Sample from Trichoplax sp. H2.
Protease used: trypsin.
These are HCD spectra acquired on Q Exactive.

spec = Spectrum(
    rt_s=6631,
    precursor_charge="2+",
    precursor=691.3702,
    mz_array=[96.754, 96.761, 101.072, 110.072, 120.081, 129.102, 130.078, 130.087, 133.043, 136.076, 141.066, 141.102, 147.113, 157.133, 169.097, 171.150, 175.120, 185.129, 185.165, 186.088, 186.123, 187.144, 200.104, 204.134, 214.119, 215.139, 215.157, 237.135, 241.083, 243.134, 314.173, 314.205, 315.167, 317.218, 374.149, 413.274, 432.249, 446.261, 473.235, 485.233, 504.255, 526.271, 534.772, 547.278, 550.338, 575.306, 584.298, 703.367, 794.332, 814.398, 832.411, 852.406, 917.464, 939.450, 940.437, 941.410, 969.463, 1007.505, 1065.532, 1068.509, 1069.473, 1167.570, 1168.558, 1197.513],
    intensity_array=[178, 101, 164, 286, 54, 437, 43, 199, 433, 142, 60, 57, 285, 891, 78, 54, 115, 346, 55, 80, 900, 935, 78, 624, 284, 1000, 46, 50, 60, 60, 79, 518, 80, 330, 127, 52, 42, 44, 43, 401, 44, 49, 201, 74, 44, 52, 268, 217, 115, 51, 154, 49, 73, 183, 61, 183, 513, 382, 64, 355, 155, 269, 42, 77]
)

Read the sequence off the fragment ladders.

A neutral mass of 1380.726 Da follows from the precursor at m/z 691.3702 with charge 2+.

Starting from water plus a proton (19.018), the y series reads from the C-terminus:
y1 147.113: +128.095 = K
y2 204.134: +57.021 = G
y3 317.218: +113.084 = L/I
y4 432.249: +115.031 = D
y5 547.278: +115.029 = D
y? 703.367: +156.089 = a gap (could be R, or G + V, in either order)
y? 832.411: +129.044 = E
y? 969.463: +137.052 = H
Interval from the last y ion to the full peptide (MH+): 412.27 = a gap, left open

b ions read from the N-terminal end; the starting point is a proton (1.007):
b2 215.139: +214.132 = a gap (could be L/I + T, in either order)
b3 314.205: +99.066 = V
b4 413.274: +99.069 = V
b5 550.338: +137.064 = H
b? 1065.532: +515.194 = a gap, left open
Going from the last b ion to the whole peptide (MH+ minus water): 298.19 = a gap, left open

Putting the steps together: (214.132 Da)VVHE(156.089 Da)DDLGK. This is not a full sequence. I and L are not distinguished.

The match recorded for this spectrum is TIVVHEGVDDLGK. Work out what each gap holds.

214.132 Da is TI, whose residues add up to 214.132.
156.089 Da is GV, whose residues add up to 156.090.
Its calculated mass is 1380.725 Da, and the precursor gives 1380.726.

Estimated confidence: confident
Peak labels:
| m/z | ion |
|---|---|
| 147.113 | y(1) |
| 204.134 | y(2) |
| 317.218 | y(3) |
| 432.249 | y(4) |
| 547.278 | y(5) |
| 703.367 | y(7) |
| 832.411 | y(8) |
| 969.463 | y(9) |
| 485.233 | y(9)++ |
| 534.772 | y(10)++ |
| 584.298 | y(11)++ |
| 215.139 | b(2) |
| 314.205 | b(3) |
| 413.274 | b(4) |
| 550.338 | b(5) |
| 1065.532 | b(10) |
| 129.102 | y(1)-H2O |
| 130.087 | y(1)-NH3 |
| 186.123 | y(2)-H2O |
| 814.398 | y(8)-H2O |
| 575.306 | y(11)-H2O++ |
| 187.144 | a(2) |
| 237.135 | int(VH) |
| 110.072 | H immonium |